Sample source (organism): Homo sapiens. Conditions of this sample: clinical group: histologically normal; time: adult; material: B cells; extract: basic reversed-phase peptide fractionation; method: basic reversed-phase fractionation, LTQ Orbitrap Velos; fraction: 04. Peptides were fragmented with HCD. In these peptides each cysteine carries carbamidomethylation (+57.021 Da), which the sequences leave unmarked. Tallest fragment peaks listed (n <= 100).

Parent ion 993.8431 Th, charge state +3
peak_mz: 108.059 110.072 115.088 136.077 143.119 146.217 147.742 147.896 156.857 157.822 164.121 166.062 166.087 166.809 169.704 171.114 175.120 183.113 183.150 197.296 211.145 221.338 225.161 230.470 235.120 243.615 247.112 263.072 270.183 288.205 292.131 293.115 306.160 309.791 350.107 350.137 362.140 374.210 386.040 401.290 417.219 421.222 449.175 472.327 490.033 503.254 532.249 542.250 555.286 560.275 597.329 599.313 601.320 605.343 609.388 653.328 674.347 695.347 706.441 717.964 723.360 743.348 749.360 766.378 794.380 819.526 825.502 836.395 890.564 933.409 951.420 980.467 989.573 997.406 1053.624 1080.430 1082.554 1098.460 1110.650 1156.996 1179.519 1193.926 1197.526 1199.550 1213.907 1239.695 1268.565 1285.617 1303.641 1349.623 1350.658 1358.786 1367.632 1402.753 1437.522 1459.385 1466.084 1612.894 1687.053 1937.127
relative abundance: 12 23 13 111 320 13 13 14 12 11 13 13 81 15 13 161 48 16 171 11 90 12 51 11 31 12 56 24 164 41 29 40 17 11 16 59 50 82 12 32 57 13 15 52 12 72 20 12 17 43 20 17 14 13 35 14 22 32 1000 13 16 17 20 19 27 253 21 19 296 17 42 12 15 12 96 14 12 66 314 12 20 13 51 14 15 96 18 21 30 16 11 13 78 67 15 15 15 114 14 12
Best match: (+43.01)-IVMDSGDGVTHIVPIYEGYALPHAILR
How sure: fairly high, 90%
Also possible: none close
PTMs: carbamylation on the N-terminus | Monoisotopic mass: 2978.5324 Da | Precursor error: -8.4 ppm | Matched intensity: 60% | Bonds covered: 13 of 26 | Protein match: Beta-actin-like protein 2 (ACTBL2, Q562R1) | Residues: 152-178 | Organism: Homo sapiens | Measured neutral mass: 2978.507 Da
Explained peaks: 110.07 -> immonium H, 136.08 -> immonium Y, 175.12 -> y1+, 183.15 -> int PI-CO, 211.15 -> int PI, 235.12 -> int PH, 288.21 -> y2+, 292.13 -> int GYA, 293.12 -> int YE, 306.16 -> int PHA, 350.14 -> int YEG, 374.21 -> int PIY, 401.29 -> y3+, 472.33 -> y4+, 503.25 -> int PIYE, 560.28 -> int PIYEG, 609.39 -> y5+, 706.44 -> y6+, 819.53 -> y7+, 890.56 -> y8+, 1053.62 -> y9+, 1110.65 -> y10+, 1239.70 -> y11+, 1402.75 -> y12+, 1612.89 -> y14+